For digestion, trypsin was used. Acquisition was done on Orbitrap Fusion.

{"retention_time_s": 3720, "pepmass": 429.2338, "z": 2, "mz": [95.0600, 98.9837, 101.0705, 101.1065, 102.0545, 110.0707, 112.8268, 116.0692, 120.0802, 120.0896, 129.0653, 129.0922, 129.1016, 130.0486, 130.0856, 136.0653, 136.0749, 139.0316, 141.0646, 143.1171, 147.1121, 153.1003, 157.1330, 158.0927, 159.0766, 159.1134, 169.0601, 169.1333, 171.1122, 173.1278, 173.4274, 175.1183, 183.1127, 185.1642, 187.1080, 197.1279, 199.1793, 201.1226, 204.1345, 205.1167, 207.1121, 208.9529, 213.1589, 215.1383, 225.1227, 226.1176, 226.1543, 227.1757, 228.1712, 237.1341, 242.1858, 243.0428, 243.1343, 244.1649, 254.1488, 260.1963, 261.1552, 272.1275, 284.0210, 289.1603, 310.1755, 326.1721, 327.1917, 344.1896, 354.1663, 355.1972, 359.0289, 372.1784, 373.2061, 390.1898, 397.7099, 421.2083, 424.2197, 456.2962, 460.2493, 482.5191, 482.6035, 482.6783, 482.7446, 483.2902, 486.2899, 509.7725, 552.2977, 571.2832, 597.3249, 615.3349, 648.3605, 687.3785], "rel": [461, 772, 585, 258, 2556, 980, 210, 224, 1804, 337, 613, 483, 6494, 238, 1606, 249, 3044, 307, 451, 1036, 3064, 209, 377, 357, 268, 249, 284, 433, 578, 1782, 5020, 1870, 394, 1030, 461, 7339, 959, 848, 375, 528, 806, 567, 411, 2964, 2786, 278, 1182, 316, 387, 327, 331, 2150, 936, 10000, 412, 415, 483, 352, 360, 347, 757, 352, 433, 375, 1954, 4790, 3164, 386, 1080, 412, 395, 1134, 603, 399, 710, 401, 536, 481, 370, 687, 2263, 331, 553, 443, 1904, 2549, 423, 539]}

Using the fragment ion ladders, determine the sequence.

With m/z 429.2338 and charge 2+, the precursor has a neutral mass of 856.453 Da.

y series, read from the C-terminus, starting from water plus a proton (19.018):
y1 147.1121: +128.0943 = K
y2 244.1649: +97.0528 = P
y3 373.2061: +129.0412 = E
y4 486.2899: +113.0838 = L/I
y5 615.3349: +129.0450 = E
Subtracting the last y ion from MH+: 242.13 = possibly E + L/I, or K + N (order not shown)

b ladder, read from the N-terminal end, beginning with a proton (1.007):
b2 243.1343: +242.1270 = possibly E + L/I, or K + N (order not shown)
b3 372.1784: +129.0441 = E

Partial sequence: {242.1270}ELEPK. I and L are not distinguished.

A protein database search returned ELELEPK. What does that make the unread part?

242.1270: EL, 242.127 by calculation
Calculated mass 856.454 Da; observed 856.453 Da.

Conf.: 99%
Annotated peaks:
147.1121: y1 +K
244.1649: y2 +P
373.2061: y3 +E
486.2899: y4 +L
615.3349: y5 +E
243.1343: b2 +EL
372.1784: b3 +E
129.1016: y1-18
130.0856: y1-17
226.1543: y2-18
355.1972: y3-18
597.3249: y5-18
225.1227: b2-18
354.1663: b3-18
102.0545: a1
215.1383: a2
101.1065: imm K